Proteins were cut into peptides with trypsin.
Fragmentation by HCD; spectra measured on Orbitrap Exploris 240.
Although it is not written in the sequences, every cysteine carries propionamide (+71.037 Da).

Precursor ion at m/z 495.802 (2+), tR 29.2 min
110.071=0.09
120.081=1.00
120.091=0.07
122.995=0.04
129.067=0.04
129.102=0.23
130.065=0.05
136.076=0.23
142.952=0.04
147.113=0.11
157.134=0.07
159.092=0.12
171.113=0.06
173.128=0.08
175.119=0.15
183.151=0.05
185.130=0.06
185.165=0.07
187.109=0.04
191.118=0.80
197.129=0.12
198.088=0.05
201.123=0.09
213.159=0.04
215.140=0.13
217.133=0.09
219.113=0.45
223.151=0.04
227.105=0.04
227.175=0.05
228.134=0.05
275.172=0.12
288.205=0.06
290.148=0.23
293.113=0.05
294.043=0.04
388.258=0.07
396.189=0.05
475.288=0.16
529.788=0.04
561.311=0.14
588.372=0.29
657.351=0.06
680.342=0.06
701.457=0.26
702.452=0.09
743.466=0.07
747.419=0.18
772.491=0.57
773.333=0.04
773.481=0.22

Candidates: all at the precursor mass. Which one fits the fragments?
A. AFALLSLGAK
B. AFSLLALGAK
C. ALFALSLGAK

A fits best. The b and y ion matches total 9 for A, 5 for B and 6 for C.

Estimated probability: 99%
Fragment assignments: 120.081 (imm F) | 191.118 (a2) | 772.491 (y8) | 219.113 (b2) | 588.372 (y6) | 701.457 (y7) | 129.102 (y1-H2O) | 290.148 (b3) | 475.288 (y5) | 275.172 (y3) | 147.113 (y1) | 201.123 (y2-NH3) | 388.258 (y4) | 157.134 (AL-CO internal) | 171.113 (LG internal) | 185.130 (AL internal) | 227.175 (LL internal) | 129.067 (GA internal)